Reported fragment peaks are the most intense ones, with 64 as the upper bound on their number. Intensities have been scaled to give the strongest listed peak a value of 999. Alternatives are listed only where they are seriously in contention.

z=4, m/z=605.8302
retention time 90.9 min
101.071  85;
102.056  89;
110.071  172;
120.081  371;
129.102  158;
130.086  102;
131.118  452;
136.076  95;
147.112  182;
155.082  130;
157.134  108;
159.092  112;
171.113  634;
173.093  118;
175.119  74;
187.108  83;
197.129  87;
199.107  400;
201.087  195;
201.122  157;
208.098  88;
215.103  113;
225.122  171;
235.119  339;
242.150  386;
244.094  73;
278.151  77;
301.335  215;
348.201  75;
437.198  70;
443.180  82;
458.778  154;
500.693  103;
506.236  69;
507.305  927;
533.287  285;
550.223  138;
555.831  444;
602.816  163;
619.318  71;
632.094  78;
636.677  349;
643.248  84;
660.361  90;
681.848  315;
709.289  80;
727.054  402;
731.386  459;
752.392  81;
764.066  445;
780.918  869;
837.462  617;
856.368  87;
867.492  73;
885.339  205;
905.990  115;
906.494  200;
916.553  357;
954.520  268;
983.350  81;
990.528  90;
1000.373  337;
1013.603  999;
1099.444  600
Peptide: LQAEAPHIVVGTPGRVFDMLNR
Confidence: 90%
Not ruled out: none in contention
Formula: C107H174N32O30S
Calculated monoisotopic mass: 2419.2794 Da
Error: +5.1 ppm
Share of listed intensity explained: 37%
Cleavages seen: 11 of 21
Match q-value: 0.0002
Measured neutral mass: 2419.292 Da
Residues whose order the peaks leave open: L1-Q2, A3-E4, G11-T12, P13-D18, M19-N21
Marked peaks: imm. Q = 101.071, imm. E = 102.056, imm. H = 110.071, imm. F = 120.081, y1 = 175.119, b2-17 = 225.122, b2 = 242.150, int PHI = 348.201, y4 = 533.287, y10^2 = 602.816, y17^3 = 636.677, y18^3 = 660.361, y12^2 = 681.848, y20^3 = 727.054, y13^2 = 731.386, y14^2 = 780.918, y15^2 = 837.462, y16^2 = 905.990, y16^2 iso1 = 906.494, y17^2 = 954.520

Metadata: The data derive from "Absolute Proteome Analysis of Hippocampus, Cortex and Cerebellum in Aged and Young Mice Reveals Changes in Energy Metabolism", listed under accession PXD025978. Species sampled: Mus musculus. Experimental condition: strain: C57BL/10J; extract: SDS lysate, MED FASP LysC and trypsin digest. The proteins had been digested by trypsin. The peptide ions were fragmented by HCD; the mass spectrometer was Q Exactive HF.